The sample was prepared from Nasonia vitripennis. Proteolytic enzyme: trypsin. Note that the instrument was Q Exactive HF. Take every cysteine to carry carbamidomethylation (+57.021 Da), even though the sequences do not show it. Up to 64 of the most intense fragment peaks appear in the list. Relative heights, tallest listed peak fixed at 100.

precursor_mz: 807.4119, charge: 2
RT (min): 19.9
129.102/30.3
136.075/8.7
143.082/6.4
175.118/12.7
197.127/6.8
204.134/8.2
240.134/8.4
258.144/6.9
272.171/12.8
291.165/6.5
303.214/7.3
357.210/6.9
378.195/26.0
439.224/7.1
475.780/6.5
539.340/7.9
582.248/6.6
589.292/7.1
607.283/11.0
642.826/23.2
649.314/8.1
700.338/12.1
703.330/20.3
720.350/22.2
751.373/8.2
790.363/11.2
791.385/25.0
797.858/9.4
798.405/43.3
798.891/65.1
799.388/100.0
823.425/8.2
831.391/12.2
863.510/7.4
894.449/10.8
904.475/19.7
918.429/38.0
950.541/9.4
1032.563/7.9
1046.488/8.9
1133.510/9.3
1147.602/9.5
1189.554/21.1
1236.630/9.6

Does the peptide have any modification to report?
Modifications to report: none.

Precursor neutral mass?
1612.809 Da, the result of (m/z minus 1.00728) times 2.

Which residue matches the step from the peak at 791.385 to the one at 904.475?
The gap amounts to 113.090; the matching residue is leucine or isoleucine (L/I) at residue mass 113.084.

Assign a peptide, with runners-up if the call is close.
ITDHDKLAAAAESSGK
Est. probability: 99%

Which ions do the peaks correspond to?
204.134 (y2), 291.165 (y3), 378.195 (y4), 649.314 (y7), 720.350 (y8), 791.385 (y9), 904.475 (y10), 1032.563 (y11), 1147.602 (y12), 642.826 (y13²⁺), 700.338 (y14²⁺), 582.248 (b5), 823.425 (b7), 1236.630 (b12), 129.102 (y1-H2O), 703.330 (y8-NH3), 197.127 (b2-H2O), 439.224 (b8-NH3²⁺), 798.405 (p-H2O²⁺), 798.891 (p-NH3²⁺), 143.082 (int. AA), 357.210 (int. DKL), 799.388 (p-NH3²⁺ iso1)

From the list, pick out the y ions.
y2, y3, y4, y7, y8, y9, y10, y11, y12, y13 and y14.